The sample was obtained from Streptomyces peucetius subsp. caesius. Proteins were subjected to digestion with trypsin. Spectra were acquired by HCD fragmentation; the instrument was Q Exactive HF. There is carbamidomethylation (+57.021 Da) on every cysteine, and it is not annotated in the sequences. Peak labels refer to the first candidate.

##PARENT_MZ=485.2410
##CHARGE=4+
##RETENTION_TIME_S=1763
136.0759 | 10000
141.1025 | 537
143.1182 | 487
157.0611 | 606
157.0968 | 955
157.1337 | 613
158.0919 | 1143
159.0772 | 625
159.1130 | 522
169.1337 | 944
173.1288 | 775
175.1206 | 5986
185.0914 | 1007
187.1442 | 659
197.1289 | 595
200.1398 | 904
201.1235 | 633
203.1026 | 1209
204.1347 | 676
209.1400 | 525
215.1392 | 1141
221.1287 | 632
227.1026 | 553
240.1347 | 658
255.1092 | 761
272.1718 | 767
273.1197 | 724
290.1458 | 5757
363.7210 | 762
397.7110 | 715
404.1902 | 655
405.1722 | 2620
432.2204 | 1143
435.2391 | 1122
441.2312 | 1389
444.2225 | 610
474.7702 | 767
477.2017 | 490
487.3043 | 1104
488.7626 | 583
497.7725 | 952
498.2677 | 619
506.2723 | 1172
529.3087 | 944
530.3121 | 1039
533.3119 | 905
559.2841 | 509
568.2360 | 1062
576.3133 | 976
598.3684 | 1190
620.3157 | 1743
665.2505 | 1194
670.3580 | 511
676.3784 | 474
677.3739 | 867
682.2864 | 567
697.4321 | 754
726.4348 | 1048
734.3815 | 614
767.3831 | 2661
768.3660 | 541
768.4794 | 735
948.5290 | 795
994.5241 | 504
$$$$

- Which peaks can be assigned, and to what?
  {"175.1206": "y1+", "290.1458": "y2+", "405.1722": "y3+", "568.2360": "y4+", "682.2864": "y5+", "200.1398": "b2+", "397.7110": "b7++", "441.2312": "b8++", "994.5241": "b9+", "497.7725": "b9++", "767.3831": "b13++", "158.0919": "y1-NH3+", "273.1197": "y2-NH3+", "665.2505": "y5-NH3+", "432.2204": "b8-H2O++", "488.7626": "b9-H2O++", "620.3157": "b11-NH3++", "173.1288": "internal VT-CO", "201.1235": "internal VT", "136.0759": "immonium Y"}

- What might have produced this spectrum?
  AKEQVTHSLVYNYN[Deamidated]DR (99%)

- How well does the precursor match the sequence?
  Calculated m/z 485.2393 implies an error of +3.6 ppm.

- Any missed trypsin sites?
  The chain stayed uncut after K2, which makes 1.